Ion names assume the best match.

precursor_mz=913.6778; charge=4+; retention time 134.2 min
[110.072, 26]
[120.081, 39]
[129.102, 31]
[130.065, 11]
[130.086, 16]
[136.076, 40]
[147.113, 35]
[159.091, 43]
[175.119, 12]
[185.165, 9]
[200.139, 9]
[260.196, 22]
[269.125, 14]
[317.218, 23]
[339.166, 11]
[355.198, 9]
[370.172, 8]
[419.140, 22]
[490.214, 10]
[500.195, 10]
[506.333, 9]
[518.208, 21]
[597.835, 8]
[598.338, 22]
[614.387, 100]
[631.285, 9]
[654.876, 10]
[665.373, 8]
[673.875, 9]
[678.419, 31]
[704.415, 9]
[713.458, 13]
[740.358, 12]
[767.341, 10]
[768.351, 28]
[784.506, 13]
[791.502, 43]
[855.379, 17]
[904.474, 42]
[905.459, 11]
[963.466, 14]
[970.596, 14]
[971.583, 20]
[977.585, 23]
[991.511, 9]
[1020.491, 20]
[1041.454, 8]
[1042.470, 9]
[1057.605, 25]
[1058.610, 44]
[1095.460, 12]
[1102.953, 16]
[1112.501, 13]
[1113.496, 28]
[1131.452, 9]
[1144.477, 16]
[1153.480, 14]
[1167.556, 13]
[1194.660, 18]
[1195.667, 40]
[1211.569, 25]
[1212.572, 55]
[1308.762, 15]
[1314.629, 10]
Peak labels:
- W immonium, 159.091
- y7, 791.502
- Y immonium, 136.076
- F immonium, 120.081
- y1, 147.113
- y6, 678.419
- y1-H2O, 129.102
- H immonium, 110.072
- y8, 977.585
- y2, 260.196
- y1-NH3, 130.086
- b21²⁺, 1102.953
- b22-H2O²⁺, 1144.477
- internal-PGN, 269.125
- b22²⁺, 1153.480
- b10-H2O, 1095.460
- b3, 339.166
- b6, 767.341
- y12²⁺, 673.875
- y4, 506.333
- internal-GNTP, 370.172
Best hit: (-17.03)-QLNYQHSDGSYSTFGNHGGGNTPGNTWLTAFVLK
Estimated confidence: good
Mods: cyclisation to pyroglutamate on the N-terminus; Chemical formula: C163H231N45O52; Theoretical neutral mass: 3650.6815 Da; Explained intensity: 36%; Backbone bonds with an ion: 10 of 33; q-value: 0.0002; Source protein: Pregnancy zone protein (Pzp, Q61838); Residues: 1027-1060; Taxon: Mus musculus

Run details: Taxon: Mus musculus. Label-free quantitative proteomics of integral membrane fractions from brain and other organs of adult wild-type mice, used to compare the abundance of calcium transport systems (PMCA, NCX, SERCA) across tissues. There is one run per tissue. Sample conditions: genotype: wild type; material: lung; extract: integral membrane fraction (carbonate-extracted); time: adult. Peptides were generated by digestion with trypsin.